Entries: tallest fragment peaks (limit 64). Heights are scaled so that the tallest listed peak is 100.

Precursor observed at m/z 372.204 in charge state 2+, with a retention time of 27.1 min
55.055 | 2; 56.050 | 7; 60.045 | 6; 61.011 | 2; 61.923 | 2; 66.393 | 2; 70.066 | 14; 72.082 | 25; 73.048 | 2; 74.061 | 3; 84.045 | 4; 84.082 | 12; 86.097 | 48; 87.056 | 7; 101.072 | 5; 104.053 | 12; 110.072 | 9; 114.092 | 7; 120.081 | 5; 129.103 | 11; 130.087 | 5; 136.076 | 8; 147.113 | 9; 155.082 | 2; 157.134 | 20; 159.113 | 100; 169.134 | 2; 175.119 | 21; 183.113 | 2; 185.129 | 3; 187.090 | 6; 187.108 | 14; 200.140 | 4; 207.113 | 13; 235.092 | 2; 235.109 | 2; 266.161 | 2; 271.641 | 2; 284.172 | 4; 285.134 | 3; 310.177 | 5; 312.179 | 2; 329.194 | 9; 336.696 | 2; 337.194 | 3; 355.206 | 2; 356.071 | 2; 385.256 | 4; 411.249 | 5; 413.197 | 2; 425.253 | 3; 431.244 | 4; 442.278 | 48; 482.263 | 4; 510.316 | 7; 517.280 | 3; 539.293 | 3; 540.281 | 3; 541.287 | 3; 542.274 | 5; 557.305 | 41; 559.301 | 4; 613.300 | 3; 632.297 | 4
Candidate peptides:
  SVDGPIR: 95%
Mods: none | Calculated mass: 742.3974 Da | Share of listed intensity explained: 57% | Bonds covered: 4 of 6 | Protein match: Eukaryotic peptide chain release factor GTP-binding subunit ERF3A (Gspt1, Q8R050) | Protein positions: 434-440 | Organism: Mus musculus | Observed mass: 742.393 Da | Order not shown by the fragments: S1-V2, P5-I6
Ion assignments:
| m/z | ion |
|---|---|
| 60.045 | a1 |
| 70.066 | imm P |
| 72.082 | imm V |
| 86.097 | imm L/I |
| 155.082 | int(GP) |
| 159.113 | a2 |
| 175.119 | y1 |
| 187.108 | b2 |
| 385.256 | y3 |
| 425.253 | y4-NH3 |
| 442.278 | y4 |
| 539.293 | y5-H2O |
| 540.281 | y5-NH3 |
| 557.305 | y5 |

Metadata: The biological source of the sample is Mus musculus. Experimental condition: material: whole brain; genotype: wild type (Grb2 fl/fl control). Proteins were proteolysed with trypsin. The measurements used Q Exactive Plus as the mass spectrometer and HCD for fragmentation.